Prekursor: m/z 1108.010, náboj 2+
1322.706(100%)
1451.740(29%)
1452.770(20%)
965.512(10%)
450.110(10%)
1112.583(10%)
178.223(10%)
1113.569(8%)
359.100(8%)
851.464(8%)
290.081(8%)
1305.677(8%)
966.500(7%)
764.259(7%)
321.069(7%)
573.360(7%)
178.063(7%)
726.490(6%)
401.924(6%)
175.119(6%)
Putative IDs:
- C[Carbamidomethyl]C[Carbamidomethyl]ESNLEPLFNGYIETLR [0.90]
Monoisotopic mass: 2214.0085 Da | Explained intensity: 72% | Backbone bonds with an ion: 8 of 17 | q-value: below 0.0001
Annotation: 1322.706 y11, 1451.740 y12, 965.512 y8, 450.110 b3, 1112.583 y9, 851.464 y7, 290.081 int(C[Carbamidomethyl]E), 1305.677 y11-NH3, 764.259 b6, 321.069 b2, 175.119 y1

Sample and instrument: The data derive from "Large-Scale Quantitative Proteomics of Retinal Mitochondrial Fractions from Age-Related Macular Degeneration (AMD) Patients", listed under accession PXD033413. Sample organism: Homo sapiens. Sample conditions: material: retinal pigment epithelium, organelle-enriched fraction; clinical group: no AMD (Minnesota Grading System stage 1). Proteins were subjected to digestion with trypsin. The data come from Orbitrap Fusion Lumos.